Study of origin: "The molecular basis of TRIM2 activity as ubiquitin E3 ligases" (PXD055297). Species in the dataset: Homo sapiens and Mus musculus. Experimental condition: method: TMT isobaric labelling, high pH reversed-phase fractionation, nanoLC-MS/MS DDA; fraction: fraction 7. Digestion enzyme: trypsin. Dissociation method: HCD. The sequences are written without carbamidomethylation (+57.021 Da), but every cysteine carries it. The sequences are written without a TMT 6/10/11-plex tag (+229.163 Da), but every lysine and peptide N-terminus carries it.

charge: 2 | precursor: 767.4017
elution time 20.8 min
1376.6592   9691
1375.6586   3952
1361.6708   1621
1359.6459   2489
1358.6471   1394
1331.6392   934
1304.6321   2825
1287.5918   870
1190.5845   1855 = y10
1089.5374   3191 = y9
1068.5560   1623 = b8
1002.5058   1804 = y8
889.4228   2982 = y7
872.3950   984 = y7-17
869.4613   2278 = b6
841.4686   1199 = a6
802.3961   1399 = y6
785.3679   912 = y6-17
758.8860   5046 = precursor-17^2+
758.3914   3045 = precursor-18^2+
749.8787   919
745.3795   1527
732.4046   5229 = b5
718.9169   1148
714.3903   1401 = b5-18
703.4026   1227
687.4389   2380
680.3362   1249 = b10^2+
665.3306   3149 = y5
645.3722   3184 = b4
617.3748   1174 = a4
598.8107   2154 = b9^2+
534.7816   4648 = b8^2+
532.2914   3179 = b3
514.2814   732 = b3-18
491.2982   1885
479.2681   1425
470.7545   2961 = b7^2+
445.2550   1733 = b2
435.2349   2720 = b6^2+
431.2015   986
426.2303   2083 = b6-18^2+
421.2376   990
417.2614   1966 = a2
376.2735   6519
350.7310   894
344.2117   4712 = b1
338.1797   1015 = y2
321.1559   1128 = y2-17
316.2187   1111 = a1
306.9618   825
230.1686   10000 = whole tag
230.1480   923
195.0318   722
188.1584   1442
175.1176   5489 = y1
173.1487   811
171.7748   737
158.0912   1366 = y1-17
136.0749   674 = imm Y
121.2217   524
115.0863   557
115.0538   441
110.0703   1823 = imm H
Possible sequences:
* NTSLSHAQQYR	99%
Modified residues: only the fixed ones
Elemental formula: C62[13C]4H105N20[15N]O21
Theoretical neutral mass: 1532.7898 Da
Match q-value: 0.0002
Precursor neutral mass: 1532.789 Da
Order not fixed by the main ion series: none